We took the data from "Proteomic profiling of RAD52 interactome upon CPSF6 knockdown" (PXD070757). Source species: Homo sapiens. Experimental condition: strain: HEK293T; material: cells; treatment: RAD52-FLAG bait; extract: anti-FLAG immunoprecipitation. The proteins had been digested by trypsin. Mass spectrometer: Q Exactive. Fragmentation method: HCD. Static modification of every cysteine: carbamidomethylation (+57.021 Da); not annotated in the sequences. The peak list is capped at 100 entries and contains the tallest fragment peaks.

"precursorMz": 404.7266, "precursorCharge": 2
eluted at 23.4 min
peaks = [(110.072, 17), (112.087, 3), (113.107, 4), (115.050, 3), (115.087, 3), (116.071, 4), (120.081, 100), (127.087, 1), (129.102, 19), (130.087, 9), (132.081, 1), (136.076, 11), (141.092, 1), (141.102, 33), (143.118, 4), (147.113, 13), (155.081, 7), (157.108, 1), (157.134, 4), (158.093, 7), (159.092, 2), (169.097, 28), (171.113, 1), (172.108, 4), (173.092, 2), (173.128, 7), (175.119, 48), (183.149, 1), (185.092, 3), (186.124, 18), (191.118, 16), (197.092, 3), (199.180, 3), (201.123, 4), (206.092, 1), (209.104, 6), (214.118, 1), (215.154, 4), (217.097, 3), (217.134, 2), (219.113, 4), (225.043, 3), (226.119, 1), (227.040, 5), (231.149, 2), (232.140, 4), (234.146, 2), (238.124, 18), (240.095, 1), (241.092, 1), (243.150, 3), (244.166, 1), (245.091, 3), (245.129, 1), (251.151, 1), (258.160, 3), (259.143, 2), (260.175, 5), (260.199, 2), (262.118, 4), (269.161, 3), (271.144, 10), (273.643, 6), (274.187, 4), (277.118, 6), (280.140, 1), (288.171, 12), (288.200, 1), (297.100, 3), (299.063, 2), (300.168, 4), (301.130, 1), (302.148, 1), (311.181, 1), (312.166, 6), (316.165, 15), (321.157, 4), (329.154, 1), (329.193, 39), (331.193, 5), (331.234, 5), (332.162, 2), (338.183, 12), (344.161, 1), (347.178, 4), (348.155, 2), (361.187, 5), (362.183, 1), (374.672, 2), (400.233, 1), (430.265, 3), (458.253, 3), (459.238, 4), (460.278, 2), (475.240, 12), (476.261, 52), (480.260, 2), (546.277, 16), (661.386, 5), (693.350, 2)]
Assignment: RTAFASR (fair, 75%)
Precursor neutral mass: 807.439 Da
Peak assignments: 112.087 (immonium R-NH3), 120.081 (immonium F), 157.108 (y1-H2O), 158.093 (y1-NH3), 175.119 (y1), 311.181 (b3-H2O), 312.166 (b3-NH3), 316.165 (y3-NH3), 329.193 (b3), 458.253 (b4-H2O), 459.238 (b4-NH3), 476.261 (b4), 480.260 (y4)